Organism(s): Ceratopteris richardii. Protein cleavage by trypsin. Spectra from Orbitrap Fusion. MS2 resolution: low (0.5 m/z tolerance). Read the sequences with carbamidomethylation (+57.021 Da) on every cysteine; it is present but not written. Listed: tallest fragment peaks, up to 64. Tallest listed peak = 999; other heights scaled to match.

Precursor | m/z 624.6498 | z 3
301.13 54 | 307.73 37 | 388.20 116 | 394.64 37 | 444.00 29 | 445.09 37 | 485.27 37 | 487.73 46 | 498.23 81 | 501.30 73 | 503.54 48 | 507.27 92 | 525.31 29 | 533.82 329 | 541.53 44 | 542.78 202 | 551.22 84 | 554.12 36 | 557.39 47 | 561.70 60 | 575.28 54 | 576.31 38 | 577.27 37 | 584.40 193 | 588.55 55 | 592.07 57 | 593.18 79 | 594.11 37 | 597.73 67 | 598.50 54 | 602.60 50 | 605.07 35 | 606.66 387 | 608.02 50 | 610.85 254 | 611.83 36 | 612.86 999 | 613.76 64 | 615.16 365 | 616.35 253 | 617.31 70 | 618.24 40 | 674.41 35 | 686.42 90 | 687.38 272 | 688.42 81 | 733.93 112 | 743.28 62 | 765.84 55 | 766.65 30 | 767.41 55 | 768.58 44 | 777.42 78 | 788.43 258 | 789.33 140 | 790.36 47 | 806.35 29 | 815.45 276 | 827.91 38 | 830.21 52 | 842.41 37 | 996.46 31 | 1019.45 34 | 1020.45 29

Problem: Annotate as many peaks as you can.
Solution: 301.13 y3 +PGK; 388.20 y4 +S; 501.30 y5 +L; 616.35 y6 +D; 687.38 y7 +A; 788.43 y8 +T; 551.22 y11^2 +QNA; 765.84 y15^2; 815.45 y16^2 +V; 507.27 b9^2; 686.42 b13^2; 498.23 b9-H2O^2; 533.82 b10-H2O^2; 584.40 b11-H2O^2; 733.93 b14-H2O^2; 617.31 y6 M+1; 688.42 y7 M+1; 789.33 y8 M+1

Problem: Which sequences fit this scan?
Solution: ELVDKGEQNATADLSPGK
Estimated probability: 0.99
Close rivals: none in contention

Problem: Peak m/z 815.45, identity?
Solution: The peak at m/z 815.45 is the ion y16^2, which here means the last 16 residues (VDKGEQNATADLSPGK), charge 2+.

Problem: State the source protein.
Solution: AIG1-type G domain-containing protein (KP509_01G052900, A0A8T2VGX8), residues 379 to 396.